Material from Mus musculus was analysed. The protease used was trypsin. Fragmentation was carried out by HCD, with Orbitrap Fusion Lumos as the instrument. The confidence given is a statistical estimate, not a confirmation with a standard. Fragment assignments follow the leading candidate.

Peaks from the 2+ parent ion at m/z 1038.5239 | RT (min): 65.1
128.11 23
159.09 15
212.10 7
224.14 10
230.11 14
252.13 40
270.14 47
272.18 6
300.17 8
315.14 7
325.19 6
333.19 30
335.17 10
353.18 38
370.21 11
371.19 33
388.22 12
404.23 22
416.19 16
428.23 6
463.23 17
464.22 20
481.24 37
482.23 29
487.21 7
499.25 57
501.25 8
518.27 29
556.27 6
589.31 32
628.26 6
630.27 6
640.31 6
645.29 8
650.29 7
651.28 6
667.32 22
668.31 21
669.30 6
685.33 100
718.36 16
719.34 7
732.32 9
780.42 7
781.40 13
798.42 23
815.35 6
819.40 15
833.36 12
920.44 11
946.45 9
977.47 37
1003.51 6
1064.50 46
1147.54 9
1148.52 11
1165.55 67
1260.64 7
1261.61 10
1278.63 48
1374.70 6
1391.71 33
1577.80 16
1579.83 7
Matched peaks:
  128.11 a1
  159.09 imm. W
  212.10 internal-TQ-H2O
  230.11 internal-TQ
  252.13 b2-H2O
  270.14 b2
  272.18 internal-WL-CO
  300.17 internal-WL
  315.14 internal-QW
  333.19 y2
  353.18 b3-H2O
  371.19 b3
  404.23 y3
  416.19 internal-TQW
  428.23 internal-QWL
  481.24 b4-H2O
  482.23 b4-NH3
  499.25 b4
  501.25 y4-NH3
  518.27 y4
  589.31 y5
  667.32 b5-H2O
  668.31 b5-NH3
  685.33 b5
  718.36 y6
  819.40 y7
  920.44 y8
  977.47 y9
  1064.50 y10
  1147.54 y11-H2O
  1148.52 y11-NH3
  1165.55 y11
  1261.61 y12-NH3
  1278.63 y12
  1374.70 y13-NH3
  1391.71 y13
  1577.80 y14
Match: (+42.01)-INTQWLLTSGTTEANAWK (fairly confident)
Modifications: acetylation on the N-terminus; Molecular formula: C93H142N24O30; Theoretical neutral mass: 2075.0324 Da; Precursor mass error: +0.4 ppm; Share of listed intensity explained: 79%; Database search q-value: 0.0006; Taxon: Streptomyces avidinii; Measured neutral mass: 2075.033 Da